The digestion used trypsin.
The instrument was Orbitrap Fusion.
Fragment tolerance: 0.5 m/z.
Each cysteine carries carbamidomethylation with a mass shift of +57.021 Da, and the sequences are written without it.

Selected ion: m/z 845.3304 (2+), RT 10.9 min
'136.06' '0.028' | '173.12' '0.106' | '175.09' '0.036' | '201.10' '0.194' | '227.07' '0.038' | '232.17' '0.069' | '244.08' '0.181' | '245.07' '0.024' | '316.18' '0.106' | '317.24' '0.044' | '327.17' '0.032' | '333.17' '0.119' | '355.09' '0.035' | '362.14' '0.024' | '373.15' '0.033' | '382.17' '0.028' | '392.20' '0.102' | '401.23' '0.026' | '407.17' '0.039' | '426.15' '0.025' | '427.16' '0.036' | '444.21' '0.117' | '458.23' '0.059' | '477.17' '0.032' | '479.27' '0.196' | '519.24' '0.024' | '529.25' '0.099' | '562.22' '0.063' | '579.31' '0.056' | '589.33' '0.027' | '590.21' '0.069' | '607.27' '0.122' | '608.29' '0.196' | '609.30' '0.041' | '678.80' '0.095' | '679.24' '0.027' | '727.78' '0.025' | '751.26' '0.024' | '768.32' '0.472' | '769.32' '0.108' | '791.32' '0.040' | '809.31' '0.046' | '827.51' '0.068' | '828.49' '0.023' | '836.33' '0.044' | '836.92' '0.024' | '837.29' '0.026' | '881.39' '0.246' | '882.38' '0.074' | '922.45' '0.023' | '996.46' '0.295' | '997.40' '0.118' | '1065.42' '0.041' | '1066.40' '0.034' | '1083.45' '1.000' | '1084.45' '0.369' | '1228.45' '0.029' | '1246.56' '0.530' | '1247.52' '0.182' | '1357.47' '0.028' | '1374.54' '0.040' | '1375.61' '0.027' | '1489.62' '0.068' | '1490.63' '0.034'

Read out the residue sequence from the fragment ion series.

Precursor (2+) at m/z 845.3304: neutral mass 1688.646 Da.

Here is the y series, read from the C-terminus and starting from water plus a proton (19.018):
y1 175.09: +156.07 = R
y2 232.17: +57.08 = G
y3 392.20: +160.03 = C(+57.02)
y4 479.27: +87.07 = S
y5 608.29: +129.02 = E
y6 768.32: +160.03 = C(+57.02)
y7 881.39: +113.07 = L/I
y8 996.46: +115.07 = D
y9 1083.45: +86.99 = S
y10 1246.56: +163.11 = Y
y11 1374.54: +127.98 = K/Q
y12 1489.62: +115.08 = D
Mass difference, last y ion to MH+: 200.03 = a gap consistent with A + E, or L/I + S, or T + V

The b series goes from the N-terminus, and its starting value is a proton (1.007):
b2 201.10: +200.09 = a gap consistent with A + E, or L/I + S, or T + V
b3 316.18: +115.08 = D
b4 444.21: +128.03 = K/Q
b5 607.27: +163.06 = Y
b7 809.31: +202.04 = a gap consistent with A + M, or D + S, or T + T
b8 922.45: +113.14 = L/I

Result: [200.09 Da]D(K/Q)YSDLCESCGR, incomplete where a mass is shown. L = Leu or Ile.

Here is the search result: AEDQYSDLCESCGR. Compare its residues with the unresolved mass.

200.09: AE, 200.080 by calculation
The whole peptide comes to 1688.641 Da, against 1688.646 measured.

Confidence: 0.99
Assignments: imm Y = 136.06, a2 = 173.12, y1 = 175.09, b2 = 201.10, y2 = 232.17, b3 = 316.18, y3 = 392.20, b4-H2O = 426.15, b4-NH3 = 427.16, b4 = 444.21, y4 = 479.27, a5 = 579.31, b5-H2O = 589.33, b5-NH3 = 590.21, b5 = 607.27, y5 = 608.29, y5 iso1 = 609.30, y11-H2O^2+ = 678.80, y6-NH3 = 751.26, y6 = 768.32, y6 iso1 = 769.32, b7-H2O = 791.32, b7 = 809.31, parent-H2O^2+ = 836.33, y7 = 881.39, y7 iso1 = 882.38, b8 = 922.45, y8 = 996.46, y8 iso1 = 997.40, y9 = 1083.45, y9 iso1 = 1084.45, y10-H2O = 1228.45, y10 = 1246.56, y10 iso1 = 1247.52, y11-NH3 = 1357.47, y11 = 1374.54, y11 iso1 = 1375.61, y12 = 1489.62, y12 iso1 = 1490.63